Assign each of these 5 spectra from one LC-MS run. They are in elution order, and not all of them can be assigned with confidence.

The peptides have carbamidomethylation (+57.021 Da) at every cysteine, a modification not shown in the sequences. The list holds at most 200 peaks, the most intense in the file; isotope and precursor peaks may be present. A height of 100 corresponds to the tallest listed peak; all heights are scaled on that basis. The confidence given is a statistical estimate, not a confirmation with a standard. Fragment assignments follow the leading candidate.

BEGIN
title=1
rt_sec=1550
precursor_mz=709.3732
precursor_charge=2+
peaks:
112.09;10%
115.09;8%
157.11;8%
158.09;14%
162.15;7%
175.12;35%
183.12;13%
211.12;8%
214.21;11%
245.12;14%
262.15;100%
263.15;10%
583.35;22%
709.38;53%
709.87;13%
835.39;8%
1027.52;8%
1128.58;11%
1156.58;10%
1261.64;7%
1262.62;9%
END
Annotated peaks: immonium R-NH3 at 112.09; y1-H2O at 157.11; y1-NH3 at 158.09; y1 at 175.12; b2-NH3 at 211.12; y2-NH3 at 245.12; y2 at 262.15; y2 M+1 at 263.15; b5 at 583.35; precursor(2+) at 709.38; y7 at 835.39; y11 at 1261.64
ID: RALLEQTQSESR
How sure: highly likely
Theoretical neutral mass: 1416.7321 Da
Intensity explained: 76%
Backbone bonds with an ion: 4 of 11
Residues whose order the peaks leave open: A2-E5, Q6-E10

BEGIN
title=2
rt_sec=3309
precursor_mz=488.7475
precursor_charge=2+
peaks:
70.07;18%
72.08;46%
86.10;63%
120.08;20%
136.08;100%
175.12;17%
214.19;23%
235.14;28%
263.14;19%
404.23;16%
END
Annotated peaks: immonium V at 72.08; immonium F at 120.08; immonium Y at 136.08; y1 at 175.12; a2 at 235.14; b2 at 263.14; y4 at 404.23
ID: VYYFGATR
How sure: highly likely
Theoretical neutral mass: 975.4814 Da
Intensity explained: 70%
Backbone bonds with an ion: 3 of 7
Residues whose order the peaks leave open: V1-Y2, Y3-F4, G5-T7

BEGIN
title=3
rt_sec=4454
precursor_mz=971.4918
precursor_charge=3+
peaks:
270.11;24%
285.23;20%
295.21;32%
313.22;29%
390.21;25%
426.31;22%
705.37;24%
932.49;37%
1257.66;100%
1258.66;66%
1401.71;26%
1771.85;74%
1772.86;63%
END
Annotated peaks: PGD internal at 270.11; a3 at 285.23; b3-H2O at 295.21; b3 at 313.22; y3 at 390.21; b4 at 426.31; y6 at 705.37; y8 at 932.49; y11 at 1257.66; y11 M+1 at 1258.66; y13 at 1401.71; y17 at 1771.85; y17 M+1 at 1772.86
ID: KAIIDQYATHPGDTGSPEVQVAMLSQR
How sure: highly likely
Theoretical neutral mass: 2911.4498 Da
Intensity explained: 100%
Backbone bonds with an ion: 8 of 26
Residues whose order the peaks leave open: K1-I3, D5-H10, P11-T14, G15-S16, P17-V19, Q20-V21, A22-L24, S25-R27

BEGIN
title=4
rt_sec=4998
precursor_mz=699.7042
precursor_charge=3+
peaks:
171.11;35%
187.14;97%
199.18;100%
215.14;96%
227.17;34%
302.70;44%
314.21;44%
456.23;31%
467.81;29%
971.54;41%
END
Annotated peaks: a2 at 199.18; b2 at 227.17; b3 at 314.21; y4 at 456.23
ID: LLSASNAGDGSLVELTLHSGR
How sure: about even

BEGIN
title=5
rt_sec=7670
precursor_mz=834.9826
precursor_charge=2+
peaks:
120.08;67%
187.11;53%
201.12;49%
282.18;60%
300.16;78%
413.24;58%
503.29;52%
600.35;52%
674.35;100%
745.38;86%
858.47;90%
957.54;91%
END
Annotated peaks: b2 at 187.11; SL internal at 201.12; b3-H2O at 282.18; LAD internal at 300.16; LADL internal at 413.24; y5 at 503.29; y7 at 674.35; y8 at 745.38; y9 at 858.47; y10 at 957.54
ID: VSLADLIVLAGNAGVEK
How sure: highly likely
Theoretical neutral mass: 1667.9458 Da
Intensity explained: 86%
Backbone bonds with an ion: 6 of 16
Residues whose order the peaks leave open: V1-S2, L3-I7, G11-N12, A13-K17

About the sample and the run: The sample was taken from Microbacterium sp. LEw-1055. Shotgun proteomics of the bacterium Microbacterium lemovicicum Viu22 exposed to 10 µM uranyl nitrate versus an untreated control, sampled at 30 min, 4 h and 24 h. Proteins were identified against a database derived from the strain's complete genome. Sample conditions: strain: Viu22. The proteins had been digested by trypsin. Instrument of acquisition: Q Exactive HF.